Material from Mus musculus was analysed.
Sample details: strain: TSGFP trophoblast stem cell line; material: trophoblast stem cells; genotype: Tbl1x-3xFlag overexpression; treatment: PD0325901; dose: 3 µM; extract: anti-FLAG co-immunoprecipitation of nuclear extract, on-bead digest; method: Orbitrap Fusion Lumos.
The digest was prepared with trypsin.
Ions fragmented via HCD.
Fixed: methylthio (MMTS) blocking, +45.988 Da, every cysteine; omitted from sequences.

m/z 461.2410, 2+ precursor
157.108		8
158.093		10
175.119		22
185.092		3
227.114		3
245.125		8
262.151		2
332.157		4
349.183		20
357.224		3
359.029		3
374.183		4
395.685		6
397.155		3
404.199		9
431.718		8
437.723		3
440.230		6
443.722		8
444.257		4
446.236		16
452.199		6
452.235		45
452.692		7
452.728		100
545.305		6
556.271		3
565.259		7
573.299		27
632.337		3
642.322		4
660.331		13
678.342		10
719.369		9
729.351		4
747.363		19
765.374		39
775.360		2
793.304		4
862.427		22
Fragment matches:
y_1-H2O 157.11
y_1-NH3 158.09
y_1 175.12
b_2-NH3 227.11
y_2-NH3 245.13
y_2 262.15
y_3-NH3 332.16
y_3 349.18
b_3 357.22
b_7^2 374.18
b_4 444.26
precursor-H2O^2 452.24
precursor-NH3^2 452.73
a_5 545.31
b_5-NH3 556.27
y_5 565.26
b_5 573.30
a_6 632.34
b_6-H2O 642.32
b_6 660.33
y_6 678.34
a_7 719.37
b_7-H2O 729.35
b_7 747.36
y_7 765.37
Proposed sequence: RSISESSR, probability 99%
Chemical formula: C35H64N14O15
Calculated mass: 920.4676 Da
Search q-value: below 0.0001
Taxon: Mus musculus
Stretches of unproven order: none